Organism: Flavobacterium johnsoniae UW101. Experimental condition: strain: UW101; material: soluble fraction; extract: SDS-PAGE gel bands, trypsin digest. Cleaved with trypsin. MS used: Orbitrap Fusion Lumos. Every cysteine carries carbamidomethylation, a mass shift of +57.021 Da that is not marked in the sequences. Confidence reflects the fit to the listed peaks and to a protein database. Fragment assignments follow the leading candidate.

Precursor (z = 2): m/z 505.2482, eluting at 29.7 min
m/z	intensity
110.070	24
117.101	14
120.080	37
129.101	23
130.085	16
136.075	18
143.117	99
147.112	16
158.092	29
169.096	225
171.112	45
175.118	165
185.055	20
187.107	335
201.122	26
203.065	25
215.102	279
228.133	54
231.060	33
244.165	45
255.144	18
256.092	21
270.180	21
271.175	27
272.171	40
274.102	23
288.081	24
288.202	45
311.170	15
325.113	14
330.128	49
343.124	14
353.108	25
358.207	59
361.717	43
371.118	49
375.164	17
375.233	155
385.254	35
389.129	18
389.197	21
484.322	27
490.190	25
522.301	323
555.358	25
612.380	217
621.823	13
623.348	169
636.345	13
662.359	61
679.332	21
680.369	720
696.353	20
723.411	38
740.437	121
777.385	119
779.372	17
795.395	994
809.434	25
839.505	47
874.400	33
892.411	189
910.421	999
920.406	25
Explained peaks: 120.080 = imm(F); 158.092 = y1-NH3; 175.118 = y1; 187.107 = a2; 201.122 = internal SL; 203.065 = internal DD-CO; 215.102 = b2; 231.060 = internal DD; 256.092 = internal DGT-H2O; 271.175 = y2-NH3; 274.102 = internal DGT; 288.081 = internal DDG; 288.202 = y2; 330.128 = b3; 358.207 = y3-NH3; 375.233 = y3; 389.129 = internal DDGT; 389.197 = y7-H2O^2; 522.301 = y4; 623.348 = y5; 662.359 = y6-H2O; 680.369 = y6; 777.385 = y7-H2O; 795.395 = y7; 892.411 = y8-H2O; 910.421 = y8
Interpretation: VDDGTFSLR
Confidence: near certain
Modified residues: none
Monoisotopic mass: 1008.4876 Da
Species: Flavobacterium johnsoniae
Precursor neutral mass: 1008.482 Da
Stretches of unproven order: none
Probably co-isolated: GIVQGAVLPR (2+, m/z 505.31): 171.112 = b2; 270.180 = b3; 272.171 = y2; 385.254 = y3; 484.322 = y4; 555.358 = y5; 612.380 = y6; 740.437 = y7; 839.505 = y8